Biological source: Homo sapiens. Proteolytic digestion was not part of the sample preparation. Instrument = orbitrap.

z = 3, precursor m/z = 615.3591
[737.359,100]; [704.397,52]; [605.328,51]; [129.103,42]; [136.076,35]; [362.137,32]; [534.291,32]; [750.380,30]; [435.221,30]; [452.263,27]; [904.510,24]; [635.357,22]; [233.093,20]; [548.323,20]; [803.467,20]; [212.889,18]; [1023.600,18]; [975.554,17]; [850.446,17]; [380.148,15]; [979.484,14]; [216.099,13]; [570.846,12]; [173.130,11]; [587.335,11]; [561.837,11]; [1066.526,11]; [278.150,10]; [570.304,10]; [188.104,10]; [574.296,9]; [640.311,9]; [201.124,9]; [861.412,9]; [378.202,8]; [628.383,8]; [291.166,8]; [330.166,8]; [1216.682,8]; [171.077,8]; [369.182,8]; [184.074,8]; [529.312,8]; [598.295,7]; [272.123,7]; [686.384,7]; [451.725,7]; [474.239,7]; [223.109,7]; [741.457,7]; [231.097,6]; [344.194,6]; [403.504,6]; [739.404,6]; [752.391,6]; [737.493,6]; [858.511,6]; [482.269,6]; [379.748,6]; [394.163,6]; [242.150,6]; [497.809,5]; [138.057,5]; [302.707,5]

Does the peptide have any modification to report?
None to report.

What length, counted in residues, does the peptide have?
A total of 19 residues.

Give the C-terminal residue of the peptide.
Lysine, i.e. K.

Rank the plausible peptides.
  KSQGKVLQATVVAVGSGSK [0.99]

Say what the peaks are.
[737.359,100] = n/a; [704.397,52] = y8+; [605.328,51] = y7+; [129.103,42] = y1-H2O+; [136.076,35] = n/a; [362.137,32] = n/a; [534.291,32] = y6+; [750.380,30] = n/a; [435.221,30] = y5+; [452.263,27] = n/a; [904.510,24] = y10+; [635.357,22] = n/a; [233.093,20] = n/a; [548.323,20] = n/a; [803.467,20] = y9+; [212.889,18] = n/a; [1023.600,18] = b10-H2O+; [975.554,17] = y11+; [850.446,17] = n/a; [380.148,15] = n/a; [979.484,14] = n/a; [216.099,13] = n/a; [570.846,12] = b11++; [173.130,11] = n/a; [587.335,11] = n/a; [561.837,11] = b11-H2O++; [1066.526,11] = n/a; [278.150,10] = n/a; [570.304,10] = n/a; [188.104,10] = n/a; [574.296,9] = n/a; [640.311,9] = n/a; [201.124,9] = n/a; [861.412,9] = n/a; [378.202,8] = y4+; [628.383,8] = b6+; [291.166,8] = y3+; [330.166,8] = n/a; [1216.682,8] = y13+; [171.077,8] = n/a; [369.182,8] = n/a; [184.074,8] = n/a; [529.312,8] = b5+; [598.295,7] = n/a; [272.123,7] = n/a; [686.384,7] = y8-H2O+; [451.725,7] = n/a; [474.239,7] = n/a; [223.109,7] = n/a; [741.457,7] = b7+; [231.097,6] = n/a; [344.194,6] = b3+; [403.504,6] = n/a; [739.404,6] = n/a; [752.391,6] = n/a; [737.493,6] = n/a; [858.511,6] = n/a; [482.269,6] = n/a; [379.748,6] = n/a; [394.163,6] = n/a; [242.150,6] = n/a; [497.809,5] = n/a; [138.057,5] = n/a; [302.707,5] = n/a